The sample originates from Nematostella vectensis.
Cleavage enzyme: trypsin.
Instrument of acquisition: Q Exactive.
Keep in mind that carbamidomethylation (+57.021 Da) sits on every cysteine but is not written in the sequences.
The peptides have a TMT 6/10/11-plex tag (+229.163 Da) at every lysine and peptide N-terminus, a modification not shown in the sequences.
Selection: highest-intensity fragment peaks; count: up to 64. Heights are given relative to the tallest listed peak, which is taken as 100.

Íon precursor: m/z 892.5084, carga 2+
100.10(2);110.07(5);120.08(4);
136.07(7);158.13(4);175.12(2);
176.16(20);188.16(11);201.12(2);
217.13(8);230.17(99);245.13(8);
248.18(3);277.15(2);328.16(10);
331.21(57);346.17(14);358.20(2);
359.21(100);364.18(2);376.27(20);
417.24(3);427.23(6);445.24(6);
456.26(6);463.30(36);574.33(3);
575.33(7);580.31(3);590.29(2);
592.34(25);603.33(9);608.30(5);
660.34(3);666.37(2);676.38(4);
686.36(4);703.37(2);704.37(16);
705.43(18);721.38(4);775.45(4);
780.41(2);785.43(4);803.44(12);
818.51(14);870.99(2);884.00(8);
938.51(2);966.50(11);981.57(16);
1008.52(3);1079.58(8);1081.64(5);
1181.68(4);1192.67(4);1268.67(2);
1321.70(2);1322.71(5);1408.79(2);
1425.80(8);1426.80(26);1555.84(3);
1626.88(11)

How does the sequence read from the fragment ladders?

The precursor, m/z 892.5084 with charge state 2+, has neutral mass 1783.002 Da.

Series: y; read from: C-terminus; start: water plus a proton (19.018):
y1 376.27: +357.25 = K(+229.16)
y2 463.30: +87.03 = S
y3 592.34: +129.04 = E
y4 705.43: +113.09 = L/I
y5 818.51: +113.08 = L/I
y6 981.57: +163.06 = Y
y8 1181.68: +200.11 = a mass that would fit L/I + S, or T + V
y10 1425.80: +244.12 = a mass that would fit F + P, or L/I + M
Beyond the last y ion, up to the whole peptide (MH+): 358.21 = E with the terminal +229.16

b ions read from the N-terminal end; the starting point is a proton (1.007):
b1 359.21: +358.20 = E with the terminal +229.16
b2 456.26: +97.05 = P
b3 603.33: +147.07 = F
b4 704.37: +101.04 = T
b5 803.44: +99.07 = V
b6 966.50: +163.06 = Y
b7 1079.58: +113.08 = L/I
b8 1192.67: +113.09 = L/I
b9 1321.70: +129.03 = E
From the final b ion to the whole peptide (MH+ minus water): 444.30 = a mass that would fit K(+229.16) + S

The sequence assigned to this spectrum is EPFTVYLIESK, and its computed mass is 1783.017 Da. These steps cannot tell L from I.

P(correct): 99%
Peak identities: 120.08: immonium F, 136.07: immonium Y, 201.12: internal TV, 217.13: internal PF-CO, 230.17: tag ion, 245.13: internal PF, 277.15: internal YL, 328.16: internal PFT-H2O, 331.21: a1, 346.17: internal PFT, 359.21: b1, 364.18: internal TVY, 376.27: y1, 445.24: internal PFTV, 456.26: b2, 463.30: y2, 574.33: y3-H2O, 575.33: a3, 592.34: y3, 603.33: b3, 608.30: internal PFTVY, 676.38: a4, 686.36: b4-H2O, 704.37: b4, 705.43: y4, 721.38: internal PFTVYL, 775.45: a5, 785.43: b5-H2O, 803.44: b5, 818.51: y5, 938.51: a6, 966.50: b6, 981.57: y6, 1079.58: b7, 1181.68: y8, 1192.67: b8, 1321.70: b9, 1425.80: y10